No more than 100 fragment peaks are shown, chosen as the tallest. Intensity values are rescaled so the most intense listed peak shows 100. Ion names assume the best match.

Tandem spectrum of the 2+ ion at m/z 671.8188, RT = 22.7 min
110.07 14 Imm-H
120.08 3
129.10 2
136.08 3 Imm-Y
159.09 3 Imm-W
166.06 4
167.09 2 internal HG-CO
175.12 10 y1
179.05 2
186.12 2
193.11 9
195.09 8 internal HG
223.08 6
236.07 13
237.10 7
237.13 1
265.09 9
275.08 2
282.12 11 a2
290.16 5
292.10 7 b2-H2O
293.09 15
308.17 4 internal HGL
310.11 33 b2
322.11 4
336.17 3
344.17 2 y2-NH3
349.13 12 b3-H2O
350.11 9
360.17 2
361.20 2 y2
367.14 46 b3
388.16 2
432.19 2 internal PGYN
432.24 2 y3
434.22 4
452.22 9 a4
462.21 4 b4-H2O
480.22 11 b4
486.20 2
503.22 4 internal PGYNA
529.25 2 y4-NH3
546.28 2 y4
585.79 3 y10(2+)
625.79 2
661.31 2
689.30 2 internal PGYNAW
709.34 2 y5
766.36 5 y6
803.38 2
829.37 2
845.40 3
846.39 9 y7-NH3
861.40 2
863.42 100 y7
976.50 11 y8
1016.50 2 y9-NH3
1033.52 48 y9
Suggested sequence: (cam)-DHGLPGYNAWR (confidence 70%) or D(cam)HGLPGYNAWR (confidence 15%) or DH(cam)GLPGYNAWR (confidence 5%)
Measured neutral mass: 1341.623 Da

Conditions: The sample was prepared from Homo sapiens. Sample details: material: sputum. Peptides were produced with trypsin as the protease. Instrument = Q Exactive HF.